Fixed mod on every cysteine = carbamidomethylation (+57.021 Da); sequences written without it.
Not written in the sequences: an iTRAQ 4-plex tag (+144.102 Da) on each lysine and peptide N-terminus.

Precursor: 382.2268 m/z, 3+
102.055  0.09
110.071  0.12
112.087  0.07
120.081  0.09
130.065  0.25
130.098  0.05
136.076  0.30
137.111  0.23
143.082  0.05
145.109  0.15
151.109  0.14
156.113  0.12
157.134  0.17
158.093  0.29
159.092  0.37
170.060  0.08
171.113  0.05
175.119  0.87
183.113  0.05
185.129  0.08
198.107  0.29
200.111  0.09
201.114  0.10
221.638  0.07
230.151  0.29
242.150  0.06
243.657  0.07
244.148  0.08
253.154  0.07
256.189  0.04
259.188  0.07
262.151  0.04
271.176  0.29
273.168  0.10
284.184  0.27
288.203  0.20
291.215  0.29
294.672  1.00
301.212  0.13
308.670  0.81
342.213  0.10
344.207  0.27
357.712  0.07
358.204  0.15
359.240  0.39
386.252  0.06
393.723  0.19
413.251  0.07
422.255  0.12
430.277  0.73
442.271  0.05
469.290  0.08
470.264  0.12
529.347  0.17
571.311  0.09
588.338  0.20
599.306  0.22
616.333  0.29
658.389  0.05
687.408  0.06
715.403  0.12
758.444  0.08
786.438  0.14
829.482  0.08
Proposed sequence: RWEVAALR
Confidence: 99%
Mods: only the fixed ones; Elemental formula: C49[13C]3H85N16[15N]O12; Calculated mass: 1143.6635 Da; Precursor mass error: -4.3 ppm; Bond coverage: 7 of 7; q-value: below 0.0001
Peak assignments: [(102.055, "immonium E"), (112.087, "immonium R-NH3"), (143.082, "internal AA"), (145.109, "intact tag"), (151.109, "b1++"), (157.134, "internal AL-CO"), (158.093, "y1-NH3"), (159.092, "immonium W"), (171.113, "internal VA"), (175.119, "y1"), (185.129, "internal AL"), (242.150, "internal VAA"), (244.148, "b2++"), (271.176, "y2-NH3"), (288.203, "y2"), (301.212, "b1"), (308.670, "b3++"), (342.213, "y3-NH3"), (358.204, "b4++"), (359.240, "y3"), (393.723, "b5++"), (413.251, "y4-NH3"), (430.277, "y4"), (470.264, "b2-NH3"), (529.347, "y5"), (588.338, "a3"), (599.306, "b3-NH3"), (616.333, "b3"), (658.389, "y6"), (687.408, "a4"), (715.403, "b4"), (758.444, "a5"), (786.438, "b5")]

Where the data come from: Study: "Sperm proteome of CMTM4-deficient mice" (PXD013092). Sample source (organism): Mus musculus. Sample conditions: material: sperm; itraq mix: Cmtm4 knockout and wild type. Peptides were generated by digestion with trypsin. The data come from Q Exactive.